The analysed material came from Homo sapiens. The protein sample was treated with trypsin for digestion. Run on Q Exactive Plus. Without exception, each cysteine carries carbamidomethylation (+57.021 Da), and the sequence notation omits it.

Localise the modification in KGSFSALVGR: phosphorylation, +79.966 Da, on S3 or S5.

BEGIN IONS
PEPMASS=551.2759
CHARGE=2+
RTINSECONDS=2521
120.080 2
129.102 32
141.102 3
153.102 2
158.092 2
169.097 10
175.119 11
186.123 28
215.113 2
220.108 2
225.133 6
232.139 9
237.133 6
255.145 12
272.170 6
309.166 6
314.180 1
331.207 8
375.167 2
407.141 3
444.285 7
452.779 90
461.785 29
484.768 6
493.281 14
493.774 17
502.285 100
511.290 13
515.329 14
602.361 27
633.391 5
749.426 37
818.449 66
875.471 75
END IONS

The position is S3, as in KGS[+79.9663]FSALVGR. There is a fit between y6 at 602.361 and y7 at 749.426 and S3, and none between y6 at 602.361 and y7 at 749.426 and S5.

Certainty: 99%
Fragment matches:
* 120.080 = Imm-F
* 158.092 = y1-NH3
* 169.097 = b2-NH3
* 175.119 = y1
* 186.123 = b2
* 215.113 = y2-NH3
* 232.139 = y2
* 255.145 = b3-H3PO4
* 314.180 = y3-NH3
* 331.207 = y3
* 444.285 = y4
* 502.285 = parent-H3PO4^2
* 515.329 = y5
* 602.361 = y6
* 749.426 = y7
* 818.449 = y8-H3PO4
* 875.471 = y9-H3PO4